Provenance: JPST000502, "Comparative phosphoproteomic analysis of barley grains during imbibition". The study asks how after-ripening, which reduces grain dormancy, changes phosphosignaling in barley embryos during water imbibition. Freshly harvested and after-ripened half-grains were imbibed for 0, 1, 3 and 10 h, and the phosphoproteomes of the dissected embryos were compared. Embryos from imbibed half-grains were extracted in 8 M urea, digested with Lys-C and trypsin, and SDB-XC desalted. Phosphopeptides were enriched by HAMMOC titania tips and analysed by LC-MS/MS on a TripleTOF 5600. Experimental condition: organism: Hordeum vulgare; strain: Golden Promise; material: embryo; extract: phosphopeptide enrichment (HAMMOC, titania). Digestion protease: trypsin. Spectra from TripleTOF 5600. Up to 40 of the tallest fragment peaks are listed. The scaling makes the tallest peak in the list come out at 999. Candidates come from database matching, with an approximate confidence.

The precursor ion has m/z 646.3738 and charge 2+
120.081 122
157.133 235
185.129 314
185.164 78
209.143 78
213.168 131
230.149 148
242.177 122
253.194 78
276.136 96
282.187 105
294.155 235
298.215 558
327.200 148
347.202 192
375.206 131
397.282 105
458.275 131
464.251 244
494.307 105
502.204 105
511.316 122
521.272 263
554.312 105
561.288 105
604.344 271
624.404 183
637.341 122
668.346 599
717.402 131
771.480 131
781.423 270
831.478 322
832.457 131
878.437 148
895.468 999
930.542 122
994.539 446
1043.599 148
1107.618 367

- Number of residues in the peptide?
  Residue count: 12.

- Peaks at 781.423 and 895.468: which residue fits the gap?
  A gap of 114.045 fits asparagine (N), residue mass 114.043.

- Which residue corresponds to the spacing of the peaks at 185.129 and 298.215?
  The spacing comes out at 113.086. That corresponds to leucine or isoleucine (L/I), residue mass 113.084.

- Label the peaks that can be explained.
  120.081 imm(F)
157.133 a2+
185.129 b2+
230.149 y2-CH4SO+
276.136 y2-H2O+
298.215 b3+
327.200 int(LVN)
397.282 b4+
464.251 y4+
511.316 b5+
521.272 y5+
554.312 y10++
604.344 y6-CH4SO+
624.404 b6+
668.346 y6+
771.480 b7+
781.423 y7+
878.437 y8-NH3+
895.468 y8+
930.542 y9-CH4SO+
994.539 y9+
1107.618 y10+

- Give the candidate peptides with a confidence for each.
  AILVNIFGGIM(ox)K (confidence 99%)